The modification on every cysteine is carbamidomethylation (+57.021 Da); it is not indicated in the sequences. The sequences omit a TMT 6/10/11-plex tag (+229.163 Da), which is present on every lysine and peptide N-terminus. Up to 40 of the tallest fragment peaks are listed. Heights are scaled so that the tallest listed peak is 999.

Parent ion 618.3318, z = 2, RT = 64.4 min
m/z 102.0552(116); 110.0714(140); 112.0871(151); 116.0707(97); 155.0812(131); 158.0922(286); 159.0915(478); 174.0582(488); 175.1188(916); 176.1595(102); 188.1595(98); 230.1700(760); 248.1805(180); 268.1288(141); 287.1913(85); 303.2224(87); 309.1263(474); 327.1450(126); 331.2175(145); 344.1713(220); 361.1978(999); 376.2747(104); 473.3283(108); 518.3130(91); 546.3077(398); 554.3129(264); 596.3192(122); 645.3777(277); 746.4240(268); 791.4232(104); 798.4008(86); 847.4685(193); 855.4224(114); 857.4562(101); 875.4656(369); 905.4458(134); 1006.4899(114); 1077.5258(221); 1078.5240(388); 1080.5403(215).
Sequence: TSQVTEWR (high)
Theoretical neutral mass: 1234.6509 Da; Backbone bonds with an ion: 6 of 7; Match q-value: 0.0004; Protein match: Sorting nexin-8 (Snx8, Q8CFD4); Taxon: Mus musculus; Neutral mass: 1234.649 Da; Order not shown by the fragments: S2-Q3
Annotated peaks: {"immonium E": 102.06, "immonium R-17": 112.09, "y1-17": 158.09, "immonium W": 159.09, "y1": 175.12, "whole tag": 230.17, "a1": 303.22, "b1": 331.22, "y2-17": 344.17, "y2": 361.20, "a3": 518.31, "b3": 546.31, "b4": 645.38, "b5": 746.42, "a6": 847.47, "b6-18": 857.46, "b6": 875.47, "y7": 905.45}

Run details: The sample is from Mus musculus. Experimental condition: material: primary lung fibroblasts; tmt channels: control, hypoosmotic, hyperosmotic, low temperature, high temperature (duplicates) mixed in one run. Cleavage enzyme: trypsin. Spectra were recorded on Q Exactive using HCD fragmentation.